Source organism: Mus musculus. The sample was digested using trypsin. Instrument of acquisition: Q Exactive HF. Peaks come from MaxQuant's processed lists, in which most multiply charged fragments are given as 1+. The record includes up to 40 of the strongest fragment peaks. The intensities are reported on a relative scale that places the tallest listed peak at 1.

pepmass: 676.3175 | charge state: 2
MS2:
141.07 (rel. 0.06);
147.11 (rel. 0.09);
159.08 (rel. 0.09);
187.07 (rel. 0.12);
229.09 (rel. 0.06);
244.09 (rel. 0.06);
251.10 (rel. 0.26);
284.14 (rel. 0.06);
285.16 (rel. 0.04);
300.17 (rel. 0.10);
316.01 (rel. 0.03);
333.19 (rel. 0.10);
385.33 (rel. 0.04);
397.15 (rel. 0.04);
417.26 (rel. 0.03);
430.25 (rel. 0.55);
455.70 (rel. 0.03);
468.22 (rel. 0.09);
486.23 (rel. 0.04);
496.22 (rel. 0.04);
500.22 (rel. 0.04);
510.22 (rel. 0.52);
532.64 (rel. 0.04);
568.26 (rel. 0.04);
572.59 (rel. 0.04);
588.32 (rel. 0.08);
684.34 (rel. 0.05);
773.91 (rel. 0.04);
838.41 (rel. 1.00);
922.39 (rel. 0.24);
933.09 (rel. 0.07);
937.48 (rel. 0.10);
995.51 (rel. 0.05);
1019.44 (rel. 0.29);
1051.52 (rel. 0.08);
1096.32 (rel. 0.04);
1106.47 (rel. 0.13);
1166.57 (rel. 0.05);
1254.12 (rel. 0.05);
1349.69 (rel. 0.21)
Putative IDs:
- ADGGGGVYSGTPWK (99%)
PTMs: none | Molecular formula: C60H86N16O20 | Precursor error: +0.0 ppm | Intensity explained: 64% | Bond coverage: 9 of 13 | Taxon: Mus musculus | Measured neutral mass: 1350.620 Da | Order not fixed by the main ion series: A1-D2, Y8-S9, G10-T11
Peak identities: 838.41 -> y7, 430.25 -> y3, 1019.44 -> b12, 251.10 -> int(YS), 922.39 -> b11, 187.07 -> b2, 937.48 -> y8, 333.19 -> y2, 159.08 -> a2, 147.11 -> y1, 1051.52 -> y10, 588.32 -> y5, 244.09 -> b3, 284.14 -> int(PW), 229.09 -> int(GGGG), 496.22 -> b7-H2O, 397.15 -> b6-H2O